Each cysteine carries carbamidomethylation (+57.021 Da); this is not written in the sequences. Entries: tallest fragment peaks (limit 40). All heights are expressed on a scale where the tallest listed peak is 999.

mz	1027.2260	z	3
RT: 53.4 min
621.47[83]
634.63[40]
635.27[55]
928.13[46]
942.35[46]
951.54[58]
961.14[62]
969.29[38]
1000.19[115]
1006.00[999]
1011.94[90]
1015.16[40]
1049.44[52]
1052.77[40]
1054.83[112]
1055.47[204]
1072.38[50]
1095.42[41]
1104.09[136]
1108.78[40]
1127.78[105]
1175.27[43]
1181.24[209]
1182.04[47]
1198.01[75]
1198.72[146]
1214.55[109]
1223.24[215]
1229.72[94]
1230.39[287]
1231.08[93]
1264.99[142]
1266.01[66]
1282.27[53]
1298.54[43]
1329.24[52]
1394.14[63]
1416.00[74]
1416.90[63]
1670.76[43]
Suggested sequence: LNANAHPIQLPIGSEDTFKGIIDLVEM(ox)K
Chance of being right: 90%
Calculated monoisotopic mass: 3078.6060 Da | Explained intensity: 28% | Bonds covered: 6 of 27 | Protein's organism: Trichococcus patagoniensis | Precursor neutral mass: 3078.656 Da | Stretches of unproven order: L1-A5, P7-L10, P11-D16, T17-D23, L24-V25, E26-K28
Fragment ions: {"y5": 635.27, "y22 2+": 1230.39, "y23 2+": 1298.54, "b6": 621.47, "b10": 1072.38, "b16": 1670.76, "b23 2+": 1223.24, "b25 2+": 1329.24, "b9-NH3": 942.35, "b10-NH3": 1055.47, "b19-H2O 2+": 1015.16, "b23-NH3 2+ or b23-H2O 2+": 1214.55}

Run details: Organism of origin: Trichococcus patagoniensis. Conditions of this sample: strain: DSM 18806T; material: cells; treatment: growth at 0 °C; extract: French press lysate, in-gel tryptic digest; fraction: gel slice b. Cleavage enzyme: trypsin. Tandem mass spectra were obtained on LTQ Orbitrap by means of CID fragmentation. MS2 resolution: low (0.5 m/z tolerance).